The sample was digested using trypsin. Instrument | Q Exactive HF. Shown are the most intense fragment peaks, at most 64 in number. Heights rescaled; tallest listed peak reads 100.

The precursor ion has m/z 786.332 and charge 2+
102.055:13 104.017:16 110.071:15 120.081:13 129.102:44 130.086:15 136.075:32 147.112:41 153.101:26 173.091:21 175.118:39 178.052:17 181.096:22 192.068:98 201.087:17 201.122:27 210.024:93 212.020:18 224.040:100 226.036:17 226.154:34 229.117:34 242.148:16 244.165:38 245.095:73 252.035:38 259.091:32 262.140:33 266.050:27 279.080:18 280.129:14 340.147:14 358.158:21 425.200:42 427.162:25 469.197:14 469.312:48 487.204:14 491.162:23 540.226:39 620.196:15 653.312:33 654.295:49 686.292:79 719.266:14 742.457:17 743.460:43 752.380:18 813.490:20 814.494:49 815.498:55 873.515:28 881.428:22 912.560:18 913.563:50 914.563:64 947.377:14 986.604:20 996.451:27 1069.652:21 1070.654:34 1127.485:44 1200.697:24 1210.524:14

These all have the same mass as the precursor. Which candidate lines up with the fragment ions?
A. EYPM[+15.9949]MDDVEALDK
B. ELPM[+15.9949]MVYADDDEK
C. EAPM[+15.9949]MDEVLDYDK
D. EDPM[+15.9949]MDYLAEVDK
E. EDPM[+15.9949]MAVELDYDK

Answer: C
Number of matched b and y ions: 2 for A, 1 for B, 11 for C, 3 for D and 7 for E.

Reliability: 99%
Fragment assignments: 102.055 -> a1, 129.102 -> y1-H2O, 130.086 -> y1-NH3, 136.075 -> imm Y, 147.112 -> y1, 173.091 -> a2, 201.087 -> b2, 262.140 -> y2, 280.129 -> b3-H2O, 425.200 -> y3, 427.162 -> b4-H2O, 491.162 -> PM[+15.9949]MD internal, 540.226 -> y4, 653.312 -> y5, 654.295 -> y11-CH4SO++, 686.292 -> y11++, 719.266 -> PM[+15.9949]MDEV internal, 752.380 -> y6, 881.428 -> y7, 996.451 -> y8, 1127.485 -> y9, 1210.524 -> y10-CH4SO